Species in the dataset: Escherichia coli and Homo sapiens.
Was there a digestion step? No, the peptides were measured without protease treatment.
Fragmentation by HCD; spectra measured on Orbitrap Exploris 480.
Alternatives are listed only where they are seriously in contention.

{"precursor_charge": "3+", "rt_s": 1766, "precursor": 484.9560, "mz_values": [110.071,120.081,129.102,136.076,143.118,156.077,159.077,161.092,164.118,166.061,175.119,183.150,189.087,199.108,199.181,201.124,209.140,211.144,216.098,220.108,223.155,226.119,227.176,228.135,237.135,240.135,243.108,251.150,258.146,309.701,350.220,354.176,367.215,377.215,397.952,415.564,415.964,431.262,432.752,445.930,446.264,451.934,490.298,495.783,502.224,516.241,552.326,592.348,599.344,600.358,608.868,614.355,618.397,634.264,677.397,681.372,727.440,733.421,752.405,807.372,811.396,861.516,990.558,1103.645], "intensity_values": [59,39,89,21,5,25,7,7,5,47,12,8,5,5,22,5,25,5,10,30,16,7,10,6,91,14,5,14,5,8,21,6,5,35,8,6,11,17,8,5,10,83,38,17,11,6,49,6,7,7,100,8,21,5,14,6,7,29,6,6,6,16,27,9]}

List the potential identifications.
VHIIEKDKITTR
Confidence in the match: almost certain
Lower-ranked matches: none

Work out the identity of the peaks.
110.07 [H immonium] | 175.12 [y1] | 199.18 [int II-CO] | 209.14 [a2] | 223.16 [int HI-CO] | 227.18 [int II] | 237.14 [b2] | 240.14 [int EK-H2O] | 251.15 [int HI] | 258.15 [int EK] | 309.70 [y5²⁺] | 350.22 [b3] | 367.22 [y6²⁺] | 377.22 [y3] | 431.26 [y7²⁺] | 451.93 [y11³⁺] | 490.30 [y4] | 495.78 [y8²⁺] | 552.33 [y9²⁺] | 592.35 [b5] | 600.36 [y10-NH3²⁺] | 608.87 [y10²⁺] | 618.40 [y5] | 677.40 [y11²⁺] | 733.42 [y6] | 861.52 [y7] | 990.56 [y8] | 1103.65 [y9]